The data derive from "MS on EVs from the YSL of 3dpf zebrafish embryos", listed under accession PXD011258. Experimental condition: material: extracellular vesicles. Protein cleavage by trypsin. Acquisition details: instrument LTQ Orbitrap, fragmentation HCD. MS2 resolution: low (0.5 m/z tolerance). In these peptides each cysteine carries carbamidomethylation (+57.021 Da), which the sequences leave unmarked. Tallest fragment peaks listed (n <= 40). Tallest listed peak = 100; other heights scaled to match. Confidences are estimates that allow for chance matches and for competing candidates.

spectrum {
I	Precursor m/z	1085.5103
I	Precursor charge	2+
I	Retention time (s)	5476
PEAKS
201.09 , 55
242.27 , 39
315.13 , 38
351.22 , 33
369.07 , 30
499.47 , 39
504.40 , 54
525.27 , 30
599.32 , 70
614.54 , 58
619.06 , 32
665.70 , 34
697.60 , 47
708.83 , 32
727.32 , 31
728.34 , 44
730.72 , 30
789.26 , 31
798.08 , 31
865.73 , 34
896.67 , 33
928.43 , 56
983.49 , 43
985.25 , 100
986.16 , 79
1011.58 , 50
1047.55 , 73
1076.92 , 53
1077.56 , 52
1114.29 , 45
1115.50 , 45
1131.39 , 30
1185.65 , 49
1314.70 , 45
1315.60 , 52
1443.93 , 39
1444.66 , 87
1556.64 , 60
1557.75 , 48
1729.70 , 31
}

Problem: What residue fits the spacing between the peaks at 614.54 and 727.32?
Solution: It works out to 112.78, which fits leucine or isoleucine (L/I) (residue mass 113.08).

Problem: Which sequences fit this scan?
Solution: AEIQTALEEAEGSLEHEEGK
Match confidence: almost certain

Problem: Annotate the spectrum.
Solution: 201.09 -> b2+, 525.27 -> b5-H2O+, 599.32 -> y5+, 614.54 -> b6+, 727.32 -> b7+, 728.34 -> y6+, 928.43 -> y8+, 1076.92 -> precursor-H2O++, 1114.29 -> y10+, 1185.65 -> y11+, 1314.70 -> y12+, 1443.93 -> y13+, 1556.64 -> y14+, 1557.75 -> y14+ iso1

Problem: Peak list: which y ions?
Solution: y5, y6, y8, y10, y11, y12, y13 and y14.